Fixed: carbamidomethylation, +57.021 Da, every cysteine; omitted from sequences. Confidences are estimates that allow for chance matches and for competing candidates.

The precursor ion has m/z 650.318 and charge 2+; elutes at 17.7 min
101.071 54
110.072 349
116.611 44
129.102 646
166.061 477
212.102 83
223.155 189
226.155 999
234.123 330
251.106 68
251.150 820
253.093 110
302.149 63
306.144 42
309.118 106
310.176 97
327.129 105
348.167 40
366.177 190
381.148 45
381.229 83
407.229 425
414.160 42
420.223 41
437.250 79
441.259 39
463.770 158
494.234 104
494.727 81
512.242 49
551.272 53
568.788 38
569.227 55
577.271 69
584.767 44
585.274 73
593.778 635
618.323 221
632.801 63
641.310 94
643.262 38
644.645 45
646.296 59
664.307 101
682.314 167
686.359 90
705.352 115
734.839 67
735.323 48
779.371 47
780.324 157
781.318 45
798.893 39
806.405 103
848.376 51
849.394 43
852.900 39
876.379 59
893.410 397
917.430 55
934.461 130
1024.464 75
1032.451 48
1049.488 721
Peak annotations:
mz,ion
310.176,y2 +KY
407.229,y3 +P
618.323,y5 +PN
705.352,y6 +S
806.405,y7 +T
934.461,y8 +Q
1049.488,y9 +D
593.778,y10^2+ +H
251.150,b2 +IH
366.177,b3 +D
494.234,b4 +Q
682.314,b6 +TS
779.371,b7 +P
893.410,b8 +N
917.430,y8-17
584.767,y10-18^2+
348.167,b3-18
577.271,b5-18
664.307,b6-18
876.379,b8-17
551.272,b10-17^2+
223.155,a2
641.310,precursor-18^2+
212.102,internal PN
226.155,internal PK
253.093,internal HD
437.250,internal PNPK
101.071,imm(Q)
110.072,imm(H)
Best candidate: IHDQTSPNPKY
Estimated probability: 99%
Lower-ranked matches: none
Mods: none
Elemental formula: C57H86N16O19
Monoisotopic mass: 1298.6255 Da
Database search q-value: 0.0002
Protein: Tricarboxylate transport protein, mitochondrial (SLC25A1, P53007)
Order not fixed by the main ion series: K10-Y11

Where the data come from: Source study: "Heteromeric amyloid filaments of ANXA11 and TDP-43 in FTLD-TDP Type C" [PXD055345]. Species sampled: Homo sapiens. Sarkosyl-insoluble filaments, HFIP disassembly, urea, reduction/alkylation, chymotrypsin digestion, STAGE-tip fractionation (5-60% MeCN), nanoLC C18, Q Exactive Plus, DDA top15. Recorded for this sample: material: prefrontal cortex, sarkosyl-insoluble filament extract; clinical group: FTLD-TDP type C; extract: sarkosyl-insoluble, chymotrypsin digest; fraction: 2. Proteins were subjected to digestion with chymotrypsin. Spectra from Q Exactive Plus, fragmentation method HCD.